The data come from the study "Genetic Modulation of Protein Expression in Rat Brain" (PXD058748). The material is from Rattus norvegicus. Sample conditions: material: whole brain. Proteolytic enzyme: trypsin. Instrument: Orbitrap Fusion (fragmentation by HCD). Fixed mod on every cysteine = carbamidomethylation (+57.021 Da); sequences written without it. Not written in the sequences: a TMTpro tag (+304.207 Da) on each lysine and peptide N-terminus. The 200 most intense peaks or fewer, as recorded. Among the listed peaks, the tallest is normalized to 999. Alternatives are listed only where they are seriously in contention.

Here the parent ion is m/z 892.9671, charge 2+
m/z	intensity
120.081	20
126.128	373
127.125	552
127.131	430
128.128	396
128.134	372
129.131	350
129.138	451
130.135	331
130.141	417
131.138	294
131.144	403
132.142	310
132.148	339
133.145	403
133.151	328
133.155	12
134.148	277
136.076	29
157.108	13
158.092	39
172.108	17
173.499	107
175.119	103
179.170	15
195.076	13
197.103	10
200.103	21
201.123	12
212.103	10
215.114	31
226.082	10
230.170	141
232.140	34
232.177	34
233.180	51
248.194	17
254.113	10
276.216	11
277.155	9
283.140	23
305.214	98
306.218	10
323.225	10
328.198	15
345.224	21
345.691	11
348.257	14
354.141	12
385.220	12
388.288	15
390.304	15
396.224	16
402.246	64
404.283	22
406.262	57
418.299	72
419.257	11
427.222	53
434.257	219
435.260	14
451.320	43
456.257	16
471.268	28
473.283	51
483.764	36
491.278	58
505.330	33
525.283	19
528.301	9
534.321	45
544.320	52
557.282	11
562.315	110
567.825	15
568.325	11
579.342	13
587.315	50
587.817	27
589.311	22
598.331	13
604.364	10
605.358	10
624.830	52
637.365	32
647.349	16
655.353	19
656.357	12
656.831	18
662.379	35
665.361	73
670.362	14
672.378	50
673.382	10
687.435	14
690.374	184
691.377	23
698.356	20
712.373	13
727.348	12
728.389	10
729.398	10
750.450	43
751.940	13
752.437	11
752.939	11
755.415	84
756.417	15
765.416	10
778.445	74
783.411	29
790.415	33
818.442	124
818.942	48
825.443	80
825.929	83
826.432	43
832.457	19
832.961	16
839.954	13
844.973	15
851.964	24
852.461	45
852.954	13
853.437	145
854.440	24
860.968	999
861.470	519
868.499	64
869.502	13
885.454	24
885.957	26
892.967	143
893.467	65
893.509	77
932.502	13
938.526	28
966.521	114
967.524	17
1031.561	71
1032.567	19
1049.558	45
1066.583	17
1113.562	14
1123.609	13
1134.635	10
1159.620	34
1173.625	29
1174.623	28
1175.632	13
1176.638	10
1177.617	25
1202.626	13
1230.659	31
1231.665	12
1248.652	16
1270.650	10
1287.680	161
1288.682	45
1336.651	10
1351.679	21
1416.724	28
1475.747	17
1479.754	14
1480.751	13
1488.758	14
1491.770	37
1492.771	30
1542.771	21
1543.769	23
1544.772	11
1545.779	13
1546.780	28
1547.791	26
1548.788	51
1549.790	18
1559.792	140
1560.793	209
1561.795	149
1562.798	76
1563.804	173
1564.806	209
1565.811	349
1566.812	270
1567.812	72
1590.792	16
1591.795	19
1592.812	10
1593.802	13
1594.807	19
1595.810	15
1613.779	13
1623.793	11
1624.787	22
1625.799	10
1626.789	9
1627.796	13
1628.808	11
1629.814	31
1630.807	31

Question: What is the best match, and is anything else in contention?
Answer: EGAQYLM[Oxidation]QAAGLGR
Conf.: secure

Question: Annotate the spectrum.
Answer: 126.13 = reporter ion, 127.13 = reporter ion, 127.13 = reporter ion, 128.13 = reporter ion, 128.13 = reporter ion, 129.13 = reporter ion, 129.14 = reporter ion, 130.14 = reporter ion, 130.14 = reporter ion, 131.14 = reporter ion, 131.14 = reporter ion, 132.14 = reporter ion, 132.15 = reporter ion, 133.15 = reporter ion, 133.15 = reporter ion, 133.16 = reporter ion, 134.15 = reporter ion, 136.08 = Y immonium, 157.11 = y1-H2O, 158.09 = y1-NH3, 175.12 = y1, 200.10 = internal-AAG, 215.11 = y2-NH3, 232.14 = y2, 305.21 = intact tag, 306.22 = intact tag 13C, 328.20 = y3-NH3, 345.22 = y3, 385.22 = y4-NH3, 402.25 = y4, 406.26 = a1, 434.26 = b1, 435.26 = b1 13C, 456.26 = y5-NH3, 473.28 = y5, 491.28 = b2, 534.32 = a3, 544.32 = y6, 562.32 = b3, 655.35 = y7-NH3, 656.36 = y7-NH3 13C, 662.38 = a4, 672.38 = y7, 673.38 = y7 13C, 690.37 = b4, 691.38 = b4 13C, 755.42 = y8-CH4SO, 756.42 = y8-CH4SO 13C, 825.44 = a5, 853.44 = b5, 854.44 = b5 13C, 860.97 = p-CH4SO^2+, 861.47 = p-CH4SO^2+ 13C, 868.50 = y9-CH4SO, 869.50 = y9-CH4SO 13C, 892.97 = p^2+, 893.47 = p^2+ 13C, 932.50 = y9, 938.53 = a6, 966.52 = b6, 967.52 = b6 13C, 1031.56 = y10-CH4SO, 1032.57 = y10-CH4SO 13C, 1049.56 = b7-CH4SO, 1113.56 = b7, 1159.62 = y11-CH4SO, 1177.62 = b8-CH4SO, 1230.66 = y12-CH4SO, 1231.67 = y12-CH4SO 13C, 1248.65 = b9-CH4SO, 1287.68 = y13-CH4SO, 1288.68 = y13-CH4SO 13C, 1351.68 = y13, 1593.80 = b13-NH3, 1594.81 = b13-NH3 13C, 1595.81 = b13-NH3 13C2

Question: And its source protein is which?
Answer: Solute carrier family 12 member 2 (Slc12a2, E9PTX9), residues 856 to 869 (other genes whose proteins hold it: 2).